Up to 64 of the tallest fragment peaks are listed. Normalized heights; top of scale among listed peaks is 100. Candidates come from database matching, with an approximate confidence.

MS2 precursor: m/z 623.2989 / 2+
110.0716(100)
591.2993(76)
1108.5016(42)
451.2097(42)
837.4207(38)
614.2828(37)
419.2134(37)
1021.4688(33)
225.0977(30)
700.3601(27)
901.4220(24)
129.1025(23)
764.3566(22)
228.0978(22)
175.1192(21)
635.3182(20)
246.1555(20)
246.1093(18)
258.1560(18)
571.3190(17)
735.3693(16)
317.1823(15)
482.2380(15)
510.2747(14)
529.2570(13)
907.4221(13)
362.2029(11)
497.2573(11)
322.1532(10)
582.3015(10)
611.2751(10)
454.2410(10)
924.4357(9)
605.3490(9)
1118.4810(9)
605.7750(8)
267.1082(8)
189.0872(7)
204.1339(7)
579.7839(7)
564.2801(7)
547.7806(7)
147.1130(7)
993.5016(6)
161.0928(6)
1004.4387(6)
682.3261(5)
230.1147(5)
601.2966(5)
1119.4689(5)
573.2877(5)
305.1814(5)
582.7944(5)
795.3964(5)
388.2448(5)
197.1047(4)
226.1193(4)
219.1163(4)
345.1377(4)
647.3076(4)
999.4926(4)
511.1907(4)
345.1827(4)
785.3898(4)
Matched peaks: 175.1192 [y1 +R], 322.1532 [y2 +M[Oxidation]], 564.2801 [y4 +LE], 635.3182 [y5 +A], 764.3566 [y6 +E], 901.4220 [y7 +H], 451.2097 [y7²⁺], 529.2570 [y9²⁺ +GV], 579.7839 [y10²⁺ +T], 189.0872 [b2 +ST], 246.1093 [b3 +G], 345.1827 [b4 +V], 482.2380 [b5 +H], 611.2751 [b6 +E], 682.3261 [b7 +A], 795.3964 [b8 +L], 924.4357 [b9 +E], 258.1560 [y2-CH4SO], 571.3190 [y5-CH4SO], 700.3601 [y6-CH4SO], 837.4207 [y7-CH4SO], 419.2134 [y7-CH4SO²⁺], 497.2573 [y9-CH4SO²⁺], 547.7806 [y10-CH4SO²⁺], 228.0978 [b3-H2O], 161.0928 [a2], 317.1823 [a4], 454.2410 [a5], 591.2993 [parent-CH4SO²⁺], 614.2828 [parent-H2O²⁺], 267.1082 [HE internal], 110.0716 [H immonium]
Candidates:
- STGVHEALEM[Oxidation]R (99%)
PTMs: oxidation on M10
Chemical formula: C50H84N16O19S
Calculated mass: 1244.5819 Da
Mass error: +1.1 ppm
Cleavages seen: 10 of 10
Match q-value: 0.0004
Protein's organism: Saccharomyces cerevisiae
Observed mass: 1244.583 Da
Order not fixed by the main ion series: none

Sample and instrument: The sample was digested using trypsin. Fragmentation method: HCD.